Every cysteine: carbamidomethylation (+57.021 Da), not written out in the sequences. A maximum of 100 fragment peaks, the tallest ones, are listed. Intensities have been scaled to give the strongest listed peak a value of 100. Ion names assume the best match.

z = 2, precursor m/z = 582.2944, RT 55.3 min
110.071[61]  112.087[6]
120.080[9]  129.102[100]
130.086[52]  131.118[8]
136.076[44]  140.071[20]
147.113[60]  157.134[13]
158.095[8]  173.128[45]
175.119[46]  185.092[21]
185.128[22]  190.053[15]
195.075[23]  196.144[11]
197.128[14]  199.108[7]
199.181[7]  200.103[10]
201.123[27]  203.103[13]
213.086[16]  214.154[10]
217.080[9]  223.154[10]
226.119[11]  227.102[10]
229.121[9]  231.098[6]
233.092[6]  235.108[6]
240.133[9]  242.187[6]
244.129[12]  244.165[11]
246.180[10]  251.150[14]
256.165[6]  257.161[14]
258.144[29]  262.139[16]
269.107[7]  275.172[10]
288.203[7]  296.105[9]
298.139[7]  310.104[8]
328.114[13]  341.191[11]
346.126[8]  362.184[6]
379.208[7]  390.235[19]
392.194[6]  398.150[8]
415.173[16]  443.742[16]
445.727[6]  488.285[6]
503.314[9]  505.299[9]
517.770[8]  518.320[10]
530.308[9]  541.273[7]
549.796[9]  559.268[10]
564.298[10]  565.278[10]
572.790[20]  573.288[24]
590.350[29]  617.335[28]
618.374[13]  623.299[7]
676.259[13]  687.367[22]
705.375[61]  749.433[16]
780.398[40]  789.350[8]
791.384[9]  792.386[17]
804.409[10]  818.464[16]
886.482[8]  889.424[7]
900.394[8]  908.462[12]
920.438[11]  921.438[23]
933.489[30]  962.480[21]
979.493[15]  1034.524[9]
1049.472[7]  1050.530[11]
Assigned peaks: y1-H2O 129.102, y6 705.375, y1 147.113, y1-NH3 130.086, y8 933.489, y5 590.350, prec-H2O²⁺ 573.288, y6-H2O 687.367, y3 390.235, b2-H2O 213.086, y7 818.464, y2 262.139, b3-H2O 328.114, a2 203.103, y2-H2O 244.129, y9 1034.524, y4 503.314, y9²⁺ 517.770, b3 346.126, b2 231.098
Peptide call: ETDLDSLKDK
Confidence: 99%
PTMs: none
Calculated monoisotopic mass: 1162.5717 Da
Precursor error: +2.1 ppm
Bond coverage: 9 of 9
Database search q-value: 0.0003
Protein's organism: Mus musculus
Neutral mass: 1162.574 Da

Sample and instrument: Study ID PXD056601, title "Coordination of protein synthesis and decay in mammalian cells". Sampled organism(s): Mus musculus. The sample was digested using trypsin. MS2 spectra: HCD, acquired on Orbitrap Exploris 480.